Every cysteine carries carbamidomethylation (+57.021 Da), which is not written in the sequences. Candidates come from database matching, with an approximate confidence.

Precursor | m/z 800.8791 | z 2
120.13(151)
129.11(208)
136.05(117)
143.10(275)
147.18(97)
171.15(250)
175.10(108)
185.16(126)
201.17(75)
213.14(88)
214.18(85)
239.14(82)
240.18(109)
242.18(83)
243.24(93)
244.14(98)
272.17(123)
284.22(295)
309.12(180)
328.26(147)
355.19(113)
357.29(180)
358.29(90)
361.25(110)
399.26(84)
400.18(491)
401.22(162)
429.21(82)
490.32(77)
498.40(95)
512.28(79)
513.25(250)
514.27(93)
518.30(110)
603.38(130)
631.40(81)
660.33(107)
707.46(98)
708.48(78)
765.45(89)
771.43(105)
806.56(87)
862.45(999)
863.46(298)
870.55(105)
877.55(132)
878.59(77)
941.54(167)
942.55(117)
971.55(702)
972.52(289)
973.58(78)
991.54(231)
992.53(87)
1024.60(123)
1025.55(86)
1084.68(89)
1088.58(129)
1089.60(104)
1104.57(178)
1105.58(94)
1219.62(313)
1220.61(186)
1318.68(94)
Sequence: (pyro)-QCQLFAVSM(ox)KFDK
Est. probability: 90%
Elemental formula: C71H109N17O21S2
Theoretical neutral mass: 1599.7425 Da
Precursor mass error: +0.7 ppm
Bond coverage: 7 of 12
Source protein: EGF-like domain-containing protein (A0A913XUV1)
Taxon: Exaiptasia diaphana
Residues whose order the peaks leave open: Q1-C2, S8-D12
What each peak is:
120.13(151) "imm F"
129.11(208) "y1-H2O"
136.05(117) "unassigned"
143.10(275) "unassigned"
147.18(97) "y1"
171.15(250) "unassigned"
175.10(108) "unassigned"
185.16(126) "unassigned"
201.17(75) "unassigned"
213.14(88) "unassigned"
214.18(85) "unassigned"
239.14(82) "unassigned"
240.18(109) "unassigned"
242.18(83) "unassigned"
243.24(93) "unassigned"
244.14(98) "a2 or y2-H2O"
272.17(123) "b2"
284.22(295) "unassigned"
309.12(180) "unassigned"
328.26(147) "unassigned"
355.19(113) "unassigned"
357.29(180) "unassigned"
358.29(90) "unassigned"
361.25(110) "unassigned"
399.26(84) "unassigned"
400.18(491) "b3"
401.22(162) "b3 isotope"
429.21(82) "unassigned"
490.32(77) "unassigned"
498.40(95) "unassigned"
512.28(79) "unassigned"
513.25(250) "b4"
514.27(93) "b4 isotope"
518.30(110) "unassigned"
603.38(130) "unassigned"
631.40(81) "unassigned"
660.33(107) "b5"
707.46(98) "unassigned"
708.48(78) "unassigned"
765.45(89) "unassigned"
771.43(105) "y6"
806.56(87) "unassigned"
862.45(999) "unassigned"
863.46(298) "unassigned"
870.55(105) "y7"
877.55(132) "unassigned"
878.59(77) "unassigned"
941.54(167) "y8"
942.55(117) "y8 isotope"
971.55(702) "unassigned"
972.52(289) "unassigned"
973.58(78) "unassigned"
991.54(231) "unassigned"
992.53(87) "unassigned"
1024.60(123) "unassigned"
1025.55(86) "unassigned"
1084.68(89) "unassigned"
1088.58(129) "y9"
1089.60(104) "y9 isotope"
1104.57(178) "unassigned"
1105.58(94) "unassigned"
1219.62(313) "unassigned"
1220.61(186) "unassigned"
1318.68(94) "unassigned"

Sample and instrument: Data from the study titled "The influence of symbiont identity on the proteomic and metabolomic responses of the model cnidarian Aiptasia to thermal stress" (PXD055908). Taxonomy: Exaiptasia diaphana. The sample: material: host tissue fraction (symbionts removed). The peptides result from digestion with trypsin. Instrument and fragmentation method: Orbitrap Fusion Lumos, HCD. MS2 resolution: low (0.5 m/z tolerance).